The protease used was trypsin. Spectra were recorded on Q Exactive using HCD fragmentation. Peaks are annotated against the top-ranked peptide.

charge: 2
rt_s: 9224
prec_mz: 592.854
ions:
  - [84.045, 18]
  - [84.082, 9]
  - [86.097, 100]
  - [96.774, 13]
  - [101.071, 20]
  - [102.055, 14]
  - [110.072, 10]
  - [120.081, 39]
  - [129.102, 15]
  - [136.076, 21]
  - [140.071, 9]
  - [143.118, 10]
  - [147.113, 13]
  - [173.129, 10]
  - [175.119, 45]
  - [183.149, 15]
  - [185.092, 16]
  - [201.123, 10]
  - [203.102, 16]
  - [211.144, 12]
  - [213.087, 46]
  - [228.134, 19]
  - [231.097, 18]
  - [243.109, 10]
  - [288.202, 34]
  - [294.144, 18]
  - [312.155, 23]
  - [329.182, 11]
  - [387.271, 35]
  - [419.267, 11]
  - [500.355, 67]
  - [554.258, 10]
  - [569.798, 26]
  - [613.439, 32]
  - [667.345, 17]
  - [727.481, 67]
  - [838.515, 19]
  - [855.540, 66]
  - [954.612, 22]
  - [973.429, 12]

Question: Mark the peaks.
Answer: 84.045 = Imm-E-H2O, 86.097 = Imm-L/I, 101.071 = Imm-Q, 102.055 = a1, 173.129 = int. TV-CO, 175.119 = y1, 201.123 = int. TV, 203.102 = a2, 213.087 = b2-H2O, 228.134 = int. VQ, 231.097 = b2, 243.109 = int. QN, 288.202 = y2, 312.155 = b3-H2O, 329.182 = int. TVQ, 387.271 = y3, 500.355 = y4, 554.258 = b5-H2O, 613.439 = y5, 667.345 = b6-H2O, 727.481 = y6, 838.515 = y7-NH3, 855.540 = y7, 954.612 = y8

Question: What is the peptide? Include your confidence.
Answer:
  ETVQNILVLR [0.99]

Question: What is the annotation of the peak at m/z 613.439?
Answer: m/z 613.439 is due to y5, that is, the last 5 residues (ILVLR), charge 1+.

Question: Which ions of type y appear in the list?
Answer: y1, y2, y3, y4, y5, y6, y7 and y8.

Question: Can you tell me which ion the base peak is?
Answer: m/z 86.097 = Imm-L/I; the immonium ion of leucine or isoleucine.